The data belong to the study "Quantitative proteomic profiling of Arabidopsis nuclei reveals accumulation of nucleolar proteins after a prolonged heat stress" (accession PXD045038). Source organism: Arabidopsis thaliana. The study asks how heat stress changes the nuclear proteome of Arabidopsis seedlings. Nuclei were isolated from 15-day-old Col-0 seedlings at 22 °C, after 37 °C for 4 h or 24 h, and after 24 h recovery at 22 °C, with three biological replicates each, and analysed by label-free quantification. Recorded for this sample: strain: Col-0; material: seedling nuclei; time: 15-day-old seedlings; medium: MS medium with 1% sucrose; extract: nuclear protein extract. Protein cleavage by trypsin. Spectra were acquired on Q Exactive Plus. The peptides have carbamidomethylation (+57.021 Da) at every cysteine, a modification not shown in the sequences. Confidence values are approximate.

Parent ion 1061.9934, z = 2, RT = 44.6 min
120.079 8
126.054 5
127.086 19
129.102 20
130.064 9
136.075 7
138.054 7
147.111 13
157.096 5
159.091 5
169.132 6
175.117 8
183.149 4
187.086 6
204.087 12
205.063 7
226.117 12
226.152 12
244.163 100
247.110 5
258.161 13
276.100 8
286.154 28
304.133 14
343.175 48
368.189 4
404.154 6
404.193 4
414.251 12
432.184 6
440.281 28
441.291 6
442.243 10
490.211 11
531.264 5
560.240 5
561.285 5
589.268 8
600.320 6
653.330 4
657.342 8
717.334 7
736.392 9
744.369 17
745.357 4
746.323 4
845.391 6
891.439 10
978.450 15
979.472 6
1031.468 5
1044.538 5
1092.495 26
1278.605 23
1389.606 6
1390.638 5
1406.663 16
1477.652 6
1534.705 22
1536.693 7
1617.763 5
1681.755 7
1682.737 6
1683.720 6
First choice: VWGVM(+15.99)GAQWNSFSGCPVPK (confidence 99%)
PTMs: oxidation on M5 | Intensity explained: 70% | Bonds covered: 14 of 18 | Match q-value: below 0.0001 | Measured neutral mass: 2121.972 Da
Marked peaks:
  147.111 y1
  244.163 y2
  440.281 y4
  600.320 y5
  657.342 y6
  744.369 y7
  891.439 y8
  1092.495 y10
  1278.605 y11
  1406.663 y12
  1534.705 y14
  1681.755 y15
  286.154 b2
  343.175 b3
  442.243 b4
  717.334 b7
  845.391 b8
  1031.468 b9
  1683.720 b15
  129.102 y1-H2O
  226.152 y2-H2O
  1389.606 y12-NH3
  258.161 a2
  414.251 a4
  157.096 GV internal
  205.063 M(+15.99)G internal
  247.110 VM(+15.99) internal
  276.100 M(+15.99)GA internal
  304.133 GVM(+15.99) internal
  490.211 WGVM(+15.99) internal
  120.079 imm. F
  159.091 imm. W